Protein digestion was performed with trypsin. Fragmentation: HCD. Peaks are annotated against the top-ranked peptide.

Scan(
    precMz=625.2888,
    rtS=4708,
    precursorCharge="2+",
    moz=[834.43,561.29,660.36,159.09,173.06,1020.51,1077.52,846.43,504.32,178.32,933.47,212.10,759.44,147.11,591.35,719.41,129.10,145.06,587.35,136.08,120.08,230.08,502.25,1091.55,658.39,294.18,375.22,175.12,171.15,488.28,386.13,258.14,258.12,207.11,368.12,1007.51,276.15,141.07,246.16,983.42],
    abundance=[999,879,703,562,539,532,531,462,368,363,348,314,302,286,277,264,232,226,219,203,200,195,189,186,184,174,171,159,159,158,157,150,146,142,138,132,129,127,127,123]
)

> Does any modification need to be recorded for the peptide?
Yes, this peptide has carbamylation on the N-terminus.

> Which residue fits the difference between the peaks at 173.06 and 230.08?
With a residue mass of 57.02, glycine (G) matches the gap of 57.02.

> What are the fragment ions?
129.10 is y1-H2O | 145.06 is a1 | 147.11 is y1 | 159.09 is W immonium | 173.06 is b1 | 230.08 is b2 | 258.14 is y2-H2O | 276.15 is y2 | 375.22 is y3 | 386.13 is b4-H2O | 561.29 is y5 | 660.36 is y6 | 846.43 is y7 | 933.47 is y8 | 1077.52 is y10

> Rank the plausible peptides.
(carb)-EGSSWVGEVEK
Confidence in the match: fairly confident

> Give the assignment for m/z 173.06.
The signal at m/z 173.06 corresponds to b1, namely the first residue (E), charge 1+.

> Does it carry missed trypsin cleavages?
None present.

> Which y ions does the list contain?
y1, y2, y3, y5, y6, y7, y8 and y10.